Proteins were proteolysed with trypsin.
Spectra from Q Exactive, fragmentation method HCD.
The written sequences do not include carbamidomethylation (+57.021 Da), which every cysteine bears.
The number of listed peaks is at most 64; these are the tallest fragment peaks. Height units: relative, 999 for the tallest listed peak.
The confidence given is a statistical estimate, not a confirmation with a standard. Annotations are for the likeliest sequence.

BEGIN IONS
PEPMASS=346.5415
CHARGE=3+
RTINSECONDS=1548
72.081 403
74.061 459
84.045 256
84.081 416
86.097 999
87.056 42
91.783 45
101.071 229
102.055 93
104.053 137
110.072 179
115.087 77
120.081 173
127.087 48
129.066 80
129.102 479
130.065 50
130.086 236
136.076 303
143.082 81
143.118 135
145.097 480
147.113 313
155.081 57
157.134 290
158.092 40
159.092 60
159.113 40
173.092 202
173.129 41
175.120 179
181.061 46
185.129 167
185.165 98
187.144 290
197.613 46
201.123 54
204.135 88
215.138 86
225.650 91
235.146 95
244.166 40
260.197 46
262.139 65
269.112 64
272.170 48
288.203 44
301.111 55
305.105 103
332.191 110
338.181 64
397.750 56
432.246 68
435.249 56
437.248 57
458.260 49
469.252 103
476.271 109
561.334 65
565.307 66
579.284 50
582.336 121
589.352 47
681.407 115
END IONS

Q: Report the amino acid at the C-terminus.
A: Lysine, symbol K.

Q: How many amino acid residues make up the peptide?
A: 10 residues in total.

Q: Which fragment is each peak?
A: y1 +K 147.113 | y1++ 74.061 | y3 +GQ 332.191 | y4 +H 469.252 | y5 +L 582.336 | y6 +V 681.407 | y7++ +L 397.750 | b2 +TA 173.092 | y1-H2O 129.102 | y1-NH3 130.086 | y5-NH3 565.307 | b2-H2O 155.081 | b9-H2O++ 437.248 | a2 145.097 | int. AA-CO 115.087 | int. AA 143.082 | int. AL-CO 157.134 | int. AL 185.129 | immonium V 72.081 | immonium Q-NH3 84.045 | immonium K-NH3 84.081 | immonium L/I 86.097 | immonium Q 101.071 | immonium H 110.072

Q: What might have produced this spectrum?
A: TAALVLHGQK - firm, 99%

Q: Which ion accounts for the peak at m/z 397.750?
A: The signal at m/z 397.750 is annotated y7++: the last 7 residues (LVLHGQK), charge 2+.

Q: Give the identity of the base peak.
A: The signal at m/z 86.097 is annotated immonium L/I: the immonium ion of leucine or isoleucine.

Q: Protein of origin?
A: Protein FAM114A2 (Fam114a2, Q8VE88), residues 392 to 401.